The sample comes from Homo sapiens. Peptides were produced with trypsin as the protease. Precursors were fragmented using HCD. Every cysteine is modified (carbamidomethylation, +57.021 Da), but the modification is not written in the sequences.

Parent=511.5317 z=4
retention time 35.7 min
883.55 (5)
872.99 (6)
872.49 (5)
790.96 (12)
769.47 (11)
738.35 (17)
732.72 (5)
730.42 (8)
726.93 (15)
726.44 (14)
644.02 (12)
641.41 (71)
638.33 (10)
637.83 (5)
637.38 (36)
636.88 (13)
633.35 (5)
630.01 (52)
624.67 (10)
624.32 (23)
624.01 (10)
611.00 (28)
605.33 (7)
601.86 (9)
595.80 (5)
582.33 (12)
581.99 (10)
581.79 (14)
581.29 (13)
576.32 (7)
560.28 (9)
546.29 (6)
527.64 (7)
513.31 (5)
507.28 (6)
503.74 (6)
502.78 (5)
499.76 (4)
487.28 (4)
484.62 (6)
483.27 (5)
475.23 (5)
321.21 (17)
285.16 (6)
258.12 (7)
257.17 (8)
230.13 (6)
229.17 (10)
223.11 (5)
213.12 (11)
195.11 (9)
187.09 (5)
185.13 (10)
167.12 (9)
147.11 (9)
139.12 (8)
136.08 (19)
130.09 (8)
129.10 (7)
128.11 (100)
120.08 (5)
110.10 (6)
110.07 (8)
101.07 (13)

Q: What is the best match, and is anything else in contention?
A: [Acetyl]-LGSYEHRIYLQPGRLAK
Confidence: firm, 99%
Close rivals: n/a

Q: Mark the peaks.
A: [(128.11, "a1"), (641.41, "y6"), (630.01, "y16^3"), (611.00, "y15^3"), (136.08, "immonium Y"), (321.21, "y6^2"), (726.93, "y12^2 isotope"), (581.79, "b9^2 isotope"), (726.44, "y12^2"), (581.29, "b9^2"), (101.07, "immonium Q"), (582.33, "y14^3 isotope"), (790.96, "y13^2"), (213.12, "b2"), (769.47, "y7"), (185.13, "a2"), (581.99, "y14^3"), (147.11, "y1"), (195.11, "b2-H2O"), (130.09, "y1-NH3"), (257.17, "y7^3"), (110.07, "immonium H"), (527.64, "y13^3"), (129.10, "y1-H2O"), (872.99, "y14^2 isotope"), (484.62, "y12^3"), (507.28, "prec-NH3^4"), (872.49, "y14^2"), (637.83, "b10^2"), (499.76, "b8^2")]

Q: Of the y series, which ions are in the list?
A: y1, y6, y7, y12, y13, y14, y15 and y16.